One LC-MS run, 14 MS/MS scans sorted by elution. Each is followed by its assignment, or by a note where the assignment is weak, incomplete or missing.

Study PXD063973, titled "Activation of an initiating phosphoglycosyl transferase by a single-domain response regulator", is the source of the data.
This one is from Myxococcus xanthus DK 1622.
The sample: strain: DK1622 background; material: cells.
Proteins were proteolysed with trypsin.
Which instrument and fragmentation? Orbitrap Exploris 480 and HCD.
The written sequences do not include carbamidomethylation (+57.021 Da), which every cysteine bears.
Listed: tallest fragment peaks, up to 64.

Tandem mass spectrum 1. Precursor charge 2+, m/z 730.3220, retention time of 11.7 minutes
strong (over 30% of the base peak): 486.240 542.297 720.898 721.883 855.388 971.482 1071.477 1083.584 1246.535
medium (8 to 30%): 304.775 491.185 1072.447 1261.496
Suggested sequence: NVDCPTSYGPGHR (about even)
Assigned peaks:
- y9, 971.482
- y11, 1246.535
- y9²⁺, 486.240

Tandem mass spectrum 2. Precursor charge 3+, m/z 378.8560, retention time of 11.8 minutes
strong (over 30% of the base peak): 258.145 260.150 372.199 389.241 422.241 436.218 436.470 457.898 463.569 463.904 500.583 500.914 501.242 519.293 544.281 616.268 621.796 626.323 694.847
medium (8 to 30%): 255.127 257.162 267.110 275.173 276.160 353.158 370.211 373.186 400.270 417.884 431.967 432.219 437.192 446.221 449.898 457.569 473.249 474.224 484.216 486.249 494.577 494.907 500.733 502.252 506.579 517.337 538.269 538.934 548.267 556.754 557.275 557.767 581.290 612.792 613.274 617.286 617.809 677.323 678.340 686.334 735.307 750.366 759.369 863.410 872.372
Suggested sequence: SRQEDPFQK (almost certain)
Molecular formula: C48H75N15O17
Source protein: Ribosomal protein S1 family protein (MXAN_3559, Q1D6H1)
Species: Myxococcus xanthus
Residues whose order the peaks leave open: S1-Q3, Q8-K9
Assigned peaks:
- y4, 519.293
- y2-NH3, 258.145
- b4, 501.242
- y4²⁺, 260.150
- b5, 616.268
- b3, 372.199
- y3, 422.241
- prec-NH3³⁺, 373.186
- y2, 275.173
- b4-NH3, 484.216
- y2-H2O, 257.162
- a4, 473.249
- y6³⁺, 255.127

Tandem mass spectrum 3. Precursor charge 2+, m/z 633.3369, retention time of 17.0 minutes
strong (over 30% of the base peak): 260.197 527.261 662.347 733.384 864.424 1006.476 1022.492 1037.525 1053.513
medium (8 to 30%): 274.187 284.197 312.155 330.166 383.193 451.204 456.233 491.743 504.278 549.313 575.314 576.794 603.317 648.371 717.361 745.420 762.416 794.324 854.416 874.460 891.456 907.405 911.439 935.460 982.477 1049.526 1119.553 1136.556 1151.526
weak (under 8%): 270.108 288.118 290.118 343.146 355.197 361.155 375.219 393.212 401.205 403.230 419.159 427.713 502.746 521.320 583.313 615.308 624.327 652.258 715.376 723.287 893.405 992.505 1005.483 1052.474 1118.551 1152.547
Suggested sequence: LVAAGHNPMDIK (almost certain)
Molecular formula: C55H92N16O16S
Source protein: Chaperonin GroEL 2 (groEL2, Q1D2S1)
Species: Myxococcus xanthus
Residues whose order the peaks leave open: P8-M9
Assigned peaks:
- y10, 1053.513
- y2, 260.197
- y10²⁺, 527.261
- b10, 1006.476
- y5, 603.317
- y8, 911.439
- y9, 982.477
- b3, 284.197
- y6, 717.361
- y11²⁺, 576.794
- y9²⁺, 491.743
- b9, 891.456
- y7, 854.416
- b11, 1119.553
- b6, 549.313
- prec-H2O²⁺, 624.327
- y3, 375.219
- y7²⁺, 427.713
- a6, 521.320
- internal NPM, 343.146
Probable second peptide in the scan: LESAMASATEVR, charge 2, m/z 632.81; its peaks: y2 274.187, b3 330.166, b4 401.205, y3 403.230, y4 504.278, y5 575.314, y6 662.347, y7 733.384, y8 864.424, y9 935.460, y10 1022.492

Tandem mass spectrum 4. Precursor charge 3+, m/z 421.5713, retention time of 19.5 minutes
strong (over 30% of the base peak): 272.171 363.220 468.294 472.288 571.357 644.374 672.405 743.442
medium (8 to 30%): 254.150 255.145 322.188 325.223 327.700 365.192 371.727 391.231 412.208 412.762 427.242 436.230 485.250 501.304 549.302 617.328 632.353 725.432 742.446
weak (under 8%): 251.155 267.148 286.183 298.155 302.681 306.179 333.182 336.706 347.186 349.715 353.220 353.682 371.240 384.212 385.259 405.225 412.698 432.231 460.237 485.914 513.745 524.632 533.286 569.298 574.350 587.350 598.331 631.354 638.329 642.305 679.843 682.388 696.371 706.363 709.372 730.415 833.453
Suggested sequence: NLHAPVYPVPR (almost certain)
Molecular formula: C59H91N17O14
Source protein: arsenite-transporting ATPase (MXAN_5817, Q1D069)
Species: Myxococcus xanthus
Residues whose order the peaks leave open: N1-H3, P10-R11
Assigned peaks:
- y4, 468.294
- y2, 272.171
- b6, 632.353
- y2-NH3, 255.145
- b4, 436.230
- internal LHA, 322.188
- b3, 365.192
- y6, 730.415
- y3, 371.240
- y5, 631.354
- b5²⁺, 267.148
- internal HAPV, 405.225
- b5, 533.286
- b3-H2O, 347.186

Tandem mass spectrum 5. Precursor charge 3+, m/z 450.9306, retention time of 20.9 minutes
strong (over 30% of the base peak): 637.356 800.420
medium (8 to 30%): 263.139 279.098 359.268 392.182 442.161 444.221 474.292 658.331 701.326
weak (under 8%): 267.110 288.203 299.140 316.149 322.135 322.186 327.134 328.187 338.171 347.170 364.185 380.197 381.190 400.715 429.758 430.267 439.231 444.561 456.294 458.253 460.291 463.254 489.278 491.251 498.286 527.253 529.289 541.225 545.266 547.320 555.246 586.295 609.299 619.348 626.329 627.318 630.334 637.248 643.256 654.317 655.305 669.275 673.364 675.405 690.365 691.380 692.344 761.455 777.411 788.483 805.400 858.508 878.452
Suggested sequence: LLEHPTISTLAR (highly likely)
Molecular formula: C60H103N17O18
Source protein: Non-ribosomal peptide synthase (MXAN_4532, Q1D3S3)
Species: Myxococcus xanthus
Residues whose order the peaks leave open: L2-E3, T9-R12
Assigned peaks:
- y8, 858.508
- y5, 547.320
- y11²⁺, 619.348
- y8²⁺, 429.758
- y9-H2O²⁺, 489.278
- y4, 460.291
- y7, 761.455
- b6, 691.380
- y9²⁺, 498.286
- b6-H2O, 673.364
Probable second peptide in the scan: RGPFAEFTPGDR, charge 3, m/z 450.56; its peaks: y3 347.170, y4 444.221, b4 458.253, b5 529.289, y5 545.266, b6 658.331, y6 692.344, b7 805.400

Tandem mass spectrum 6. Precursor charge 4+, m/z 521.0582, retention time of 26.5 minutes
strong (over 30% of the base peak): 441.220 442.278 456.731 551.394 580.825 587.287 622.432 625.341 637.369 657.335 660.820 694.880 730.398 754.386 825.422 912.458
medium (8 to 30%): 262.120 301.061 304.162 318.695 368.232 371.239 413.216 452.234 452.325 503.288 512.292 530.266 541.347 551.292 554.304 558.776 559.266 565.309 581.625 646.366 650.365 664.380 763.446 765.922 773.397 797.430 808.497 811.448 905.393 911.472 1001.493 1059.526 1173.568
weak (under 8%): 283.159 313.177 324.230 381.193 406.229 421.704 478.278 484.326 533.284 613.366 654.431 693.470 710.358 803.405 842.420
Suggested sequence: KPLLVAADIYRPAAVDQLK (highly likely)
Molecular formula: C96H161N25O26
Source protein: Signal recognition particle protein (ffh, Q1D2W0)
Species: Myxococcus xanthus
Residues whose order the peaks leave open: K1-L4, Y10-V15, D16-K19
Assigned peaks:
- y10²⁺, 580.825
- y12²⁺, 694.880
- y13²⁺, 730.398
- y11²⁺, 637.369
- b6, 622.432
- b5, 551.394
- b4, 452.325
- y14²⁺, 765.922
- b8, 808.497
- y4, 503.288
- internal PLL, 324.230
- b7, 693.470
Probable second peptide in the scan: IGAVHSVVFGGFSAEALHER, charge 4, m/z 521.52; its peaks: y2 304.162, y3 441.220, b5 478.278, y4 554.304, b6 565.309, y5 625.341, b7 664.380, y6 754.386, b8 763.446, y7 825.422, y8 912.458, y9 1059.526, y11 1173.568

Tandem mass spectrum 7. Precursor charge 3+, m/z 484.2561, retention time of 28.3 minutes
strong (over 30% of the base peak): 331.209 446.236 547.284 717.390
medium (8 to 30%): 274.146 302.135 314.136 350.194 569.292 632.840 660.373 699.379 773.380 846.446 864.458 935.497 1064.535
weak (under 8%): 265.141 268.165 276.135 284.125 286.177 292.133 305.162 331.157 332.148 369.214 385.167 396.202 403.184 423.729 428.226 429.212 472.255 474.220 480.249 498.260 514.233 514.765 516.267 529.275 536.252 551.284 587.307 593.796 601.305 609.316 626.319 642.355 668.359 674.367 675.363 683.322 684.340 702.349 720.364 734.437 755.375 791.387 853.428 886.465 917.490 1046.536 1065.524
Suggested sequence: ALTTEAFGLTDVGR (almost certain)
Molecular formula: C63H103N17O22
Source protein: Protein phosphatase/cyclic nucleotide-binding domain protein (MXAN_4398, Q1D452)
Species: Myxococcus xanthus
Residues whose order the peaks leave open: A1-T3, V12-R14
Assigned peaks:
- y5, 547.284
- y3, 331.209
- y4, 446.236
- y7, 717.390
- y8, 864.458
- y6, 660.373
- b8-H2O, 773.380
- y9, 935.497
- y7-H2O, 699.379
- b6-H2O, 569.292
- internal TTE-H2O, 314.136
- y5²⁺, 274.146
- y7-H2O²⁺, 350.194
- y10, 1064.535
- y8-H2O, 846.446
- internal TEA, 302.135
- b6, 587.307
- b8, 791.387
- internal TTEA, 403.184
- y9-H2O, 917.490
- internal TTE, 332.148
- b3, 286.177
- b5, 516.267
- b5-H2O, 498.260
- y8-H2O²⁺, 423.729
- y5-H2O²⁺, 265.141
- y10-H2O, 1046.536
- y6-H2O, 642.355
- y5-H2O, 529.275
- b4-H2O, 369.214
- internal AFG, 276.135
- y4-NH3, 429.212
- y4-H2O, 428.226
- internal TEA-H2O, 284.125
- b3-H2O, 268.165
- b9-H2O, 886.465

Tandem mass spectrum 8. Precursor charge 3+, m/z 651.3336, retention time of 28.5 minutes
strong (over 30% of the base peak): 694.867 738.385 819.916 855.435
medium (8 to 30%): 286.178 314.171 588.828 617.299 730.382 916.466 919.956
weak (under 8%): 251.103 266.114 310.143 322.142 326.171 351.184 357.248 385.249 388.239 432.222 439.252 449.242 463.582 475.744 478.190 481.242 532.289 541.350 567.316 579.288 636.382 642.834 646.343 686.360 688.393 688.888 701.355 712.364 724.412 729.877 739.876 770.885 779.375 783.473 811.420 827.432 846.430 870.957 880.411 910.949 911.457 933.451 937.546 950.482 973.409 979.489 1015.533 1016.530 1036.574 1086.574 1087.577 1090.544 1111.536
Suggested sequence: LEAYSPDLIFNTAEGRR (almost certain)
Molecular formula: C86H134N24O28
Source protein: D-alanine-D-alanine ligase family protein (MXAN_4097, Q1D4Z8)
Species: Myxococcus xanthus
Residues whose order the peaks leave open: F10-E14, G15-R17
Assigned peaks:
- y15²⁺, 855.435
- y13²⁺, 738.385
- y12²⁺, 694.867
- y14²⁺, 819.916
- y10²⁺, 588.828
- y16²⁺, 919.956
- b3, 314.171
- a3, 286.178
- y16-H2O²⁺ isotope, 911.457
- y16-H2O²⁺, 910.949
- y8-NH3, 933.451
- y3, 388.239
- y12-NH3²⁺, 686.360
- y15-H2O²⁺, 846.430
- y11²⁺, 646.343
- internal PDL, 326.171
- internal PDLI, 439.252
- y9²⁺, 532.289
- internal AYS, 322.142
- internal YS, 251.103
- y8, 950.482
- y8²⁺, 475.744
- y13-NH3²⁺, 729.877
Probable second peptide in the scan: TGHEDAYQAVTEAFDAAR, charge 3, m/z 651.30; its peaks: y4 432.222, y5 579.288, y7 779.375, y8 880.411, y9 979.489

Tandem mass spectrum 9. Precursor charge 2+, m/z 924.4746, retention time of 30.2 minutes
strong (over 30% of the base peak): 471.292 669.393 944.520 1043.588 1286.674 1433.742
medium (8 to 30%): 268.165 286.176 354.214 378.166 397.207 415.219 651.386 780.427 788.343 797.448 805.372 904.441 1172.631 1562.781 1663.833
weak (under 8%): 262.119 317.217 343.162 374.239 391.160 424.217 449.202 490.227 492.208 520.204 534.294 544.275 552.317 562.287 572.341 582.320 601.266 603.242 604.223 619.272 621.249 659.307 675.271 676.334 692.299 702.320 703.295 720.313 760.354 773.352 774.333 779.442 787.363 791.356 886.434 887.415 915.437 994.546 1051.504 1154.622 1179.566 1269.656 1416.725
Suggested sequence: AITEFNEVFQPTPGAKV (highly likely)
Molecular formula: C85H130N20O26
Source protein: ATP synthase subunit alpha (atpA, Q1CWT2)
Species: Myxococcus xanthus
Residues whose order the peaks leave open: A1-I2, A15-V17
Assigned peaks:
- y5, 471.292
- y7, 669.393
- y9, 944.520
- y12, 1286.674
- y10, 1043.588
- y13, 1433.742
- y8-NH3, 780.427
- y11, 1172.631
- internal PGAK, 354.214
- y15, 1663.833
- b3, 286.176
- b4-H2O, 397.207
- b7, 805.372
- b4, 415.219
- b8, 904.441
- y8, 797.448
- y14, 1562.781
- b3-H2O, 268.165
- y7-H2O, 651.386
- b7-NH3, 788.343
- internal TEF, 378.166
- y8-H2O, 779.442
- b5, 562.287
- b8-NH3, 887.415
- internal EFN, 391.160
- y6, 572.341
- b8-H2O, 886.434
- b10, 1179.566
- internal PTPGAK, 552.317
- b9, 1051.504
- y12-NH3, 1269.656
- internal FNEV, 490.227
- a5, 534.294
- internal NEV, 343.162
- b6, 676.334
- internal FN, 262.119
- y13-NH3, 1416.725
- y3, 317.217
- b7-H2O, 787.363
- internal TEFN, 492.208
- b5-H2O, 544.275
- y4, 374.239
- b6-NH3, 659.307
- y11-H2O, 1154.622
- internal EFNE, 520.204
- internal QPTP, 424.217

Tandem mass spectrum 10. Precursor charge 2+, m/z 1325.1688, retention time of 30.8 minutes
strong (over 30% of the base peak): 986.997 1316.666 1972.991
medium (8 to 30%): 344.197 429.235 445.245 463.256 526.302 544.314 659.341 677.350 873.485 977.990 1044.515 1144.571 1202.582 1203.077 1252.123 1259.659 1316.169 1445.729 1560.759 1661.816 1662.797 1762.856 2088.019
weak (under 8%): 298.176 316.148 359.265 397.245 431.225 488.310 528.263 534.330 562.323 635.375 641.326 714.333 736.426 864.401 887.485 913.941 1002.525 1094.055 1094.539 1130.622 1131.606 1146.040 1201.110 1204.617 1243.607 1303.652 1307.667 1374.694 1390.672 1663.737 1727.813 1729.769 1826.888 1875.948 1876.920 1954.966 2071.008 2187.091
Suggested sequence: FTLTVDPLTTDADEKEHTFELVK (about even); else FTITVDPLTTDADEKEHTFELVK (about even)
The sequence fits with Ile and with Leu.
Assigned peaks under the best match:
- y17²⁺, 986.997
- y17, 1972.991
- prec-NH3²⁺, 1316.666
- y18, 2088.019
- b6, 677.350
- b4-H2O, 445.245
- prec-H2O²⁺, 1316.169
- b3-H2O, 344.197
- y12, 1445.729
- b5-H2O, 544.314
- y14, 1661.816
- y18²⁺, 1044.515
- y15, 1762.856
- b4, 463.256
- y10, 1259.659
- b22²⁺, 1252.123
- b21²⁺ isotope, 1203.077
- y20²⁺, 1144.571
- internal LTVD, 429.235
- b6-H2O, 659.341
- y7, 873.485
- y13, 1560.759
- y17-H2O²⁺, 977.990
- b21²⁺, 1202.582
- y5, 635.375
- y19²⁺, 1094.055
- y21²⁺, 1201.110
- y6, 736.426
- y8, 1002.525
- y9, 1130.622
- y19, 2187.091
- y3, 359.265
- y11, 1374.694
- y4, 488.310
- b8, 887.485
- b5, 562.323
- b22-NH3²⁺, 1243.607
- internal TVD, 316.148
- y17-H2O, 1954.966
- b20²⁺, 1146.040
- y18-NH3, 2071.008
- b13, 1390.672
- b11, 1204.617
- a5, 534.330
- y16, 1875.948

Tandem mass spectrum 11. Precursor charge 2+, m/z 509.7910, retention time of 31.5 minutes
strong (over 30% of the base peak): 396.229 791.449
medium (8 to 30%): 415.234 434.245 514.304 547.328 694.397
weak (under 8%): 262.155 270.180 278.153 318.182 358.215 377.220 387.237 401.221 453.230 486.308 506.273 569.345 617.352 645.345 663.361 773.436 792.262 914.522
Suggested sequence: NIPFIGVMK (almost certain)
Molecular formula: C48H79N11O11S
Source protein: Hypoxanthine phosphoribosyltransferase (hpt, Q1D299)
Species: Myxococcus xanthus
Residues whose order the peaks leave open: N1-I2, M8-K9
Assigned peaks:
- y7, 791.449
- y7²⁺, 396.229
- y5, 547.328
- internal PFIGV, 514.304
- y6, 694.397
- y4, 434.245
- internal PFIG, 415.234
- internal PFIGVM, 645.345
- y2, 278.153
- internal IPF, 358.215
- internal IGVM, 401.221
- internal IGV, 270.180
- y3, 377.220
- internal FIG, 318.182

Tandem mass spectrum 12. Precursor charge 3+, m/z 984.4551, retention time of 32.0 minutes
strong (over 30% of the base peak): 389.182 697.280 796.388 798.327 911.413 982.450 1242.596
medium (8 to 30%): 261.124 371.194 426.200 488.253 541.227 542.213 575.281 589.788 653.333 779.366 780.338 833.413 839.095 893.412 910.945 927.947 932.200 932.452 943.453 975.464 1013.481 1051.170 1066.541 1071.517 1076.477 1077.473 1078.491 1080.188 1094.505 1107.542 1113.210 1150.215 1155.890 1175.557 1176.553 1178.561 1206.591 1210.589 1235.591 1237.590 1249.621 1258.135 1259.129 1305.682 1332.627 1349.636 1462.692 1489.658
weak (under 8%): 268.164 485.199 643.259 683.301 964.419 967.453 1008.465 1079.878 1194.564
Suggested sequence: AAIDPDNVFGASNCGINGPVALTPDEEAH (highly likely)
Molecular formula: C125H191N35O46S
Source protein: Oxidase, FAD binding (MXAN_1676, Q1DBP5)
Species: Myxococcus xanthus
Residues whose order the peaks leave open: A1-D4, P5-V8, G10-A11, S12-I16, P19-V20, P24-D25, E26-H29
Assigned peaks:
- y6, 697.280
- y7, 798.327
- y9, 982.450
- y8, 911.413
- b8, 796.388
- y11, 1178.561
- y13, 1349.636
- y12, 1235.591
- b4, 371.194
- y11²⁺, 589.788
- b9, 943.453
- internal PDEEA, 542.213
- b11, 1071.517
- y21²⁺, 1078.491
- internal PDNV, 426.200
- b8-NH3, 779.366
- internal PVA, 268.164
- y4, 485.199

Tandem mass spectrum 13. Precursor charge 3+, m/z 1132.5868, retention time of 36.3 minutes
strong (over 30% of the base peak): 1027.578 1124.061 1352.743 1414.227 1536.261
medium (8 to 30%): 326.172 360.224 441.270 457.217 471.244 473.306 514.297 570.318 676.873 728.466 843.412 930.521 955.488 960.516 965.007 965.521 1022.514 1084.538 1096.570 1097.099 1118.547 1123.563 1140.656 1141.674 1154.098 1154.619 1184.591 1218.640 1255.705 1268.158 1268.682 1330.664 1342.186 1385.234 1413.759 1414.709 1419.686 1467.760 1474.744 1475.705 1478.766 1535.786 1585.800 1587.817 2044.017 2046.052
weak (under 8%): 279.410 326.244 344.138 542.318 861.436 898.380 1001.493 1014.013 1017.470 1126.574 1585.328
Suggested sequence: LLVDEGSFVEDAKLANNLDPDLPSDGVVIGVGK (almost certain)
Molecular formula: C150H243N37O52
Source protein: Carboxyl transferase domain protein (MXAN_3759, Q1D5Y2)
Species: Myxococcus xanthus
Residues whose order the peaks leave open: S7-F8, D11-A15, N16-L18, S24-D25, G26-V28, G30-K33
Assigned peaks:
- y14, 1352.743
- y11, 1027.578
- y15, 1467.760
- y14²⁺, 676.873
- y12, 1140.656
- y4, 360.224
- b19, 2044.017
- y8, 728.466
- y5, 473.306
- b19²⁺, 1022.514
- b15, 1587.817
- b5, 570.318
- y24²⁺, 1218.640
- y25²⁺, 1268.158
- y27²⁺, 1385.234
- b4, 441.270
- internal LDP, 326.172
- y30²⁺, 1535.786
- y10, 930.521
- y11²⁺, 514.297
- b8-H2O, 843.412
- b18²⁺, 965.007
- b9, 960.516
- y23²⁺, 1154.098
- y13, 1255.705
- b3, 326.244
- b8, 861.436
- a5, 542.318
- y31²⁺, 1585.328
- b19-NH3²⁺, 1014.013
- prec-H2O³⁺, 1126.574

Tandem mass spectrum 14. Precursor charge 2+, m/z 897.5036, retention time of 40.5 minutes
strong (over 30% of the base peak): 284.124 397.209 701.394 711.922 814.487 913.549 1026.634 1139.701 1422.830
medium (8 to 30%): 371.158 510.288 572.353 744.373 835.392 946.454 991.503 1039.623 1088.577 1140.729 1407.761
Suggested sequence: ELEPGELLVIENGLLR (highly likely)
Molecular formula: C80H136N20O26
Source protein: Amidophosphoribosyltransferase (purF, Q1DDB0)
Species: Myxococcus xanthus
Residues whose order the peaks leave open: E1-E3, P4-L7, N12-R16
Assigned peaks:
- y13²⁺, 711.922
- y7, 814.487
- y13, 1422.830
- y8, 913.549
- y9, 1026.634
- internal EPG, 284.124
- y6, 701.394
- internal LEPG, 397.209
- y5, 572.353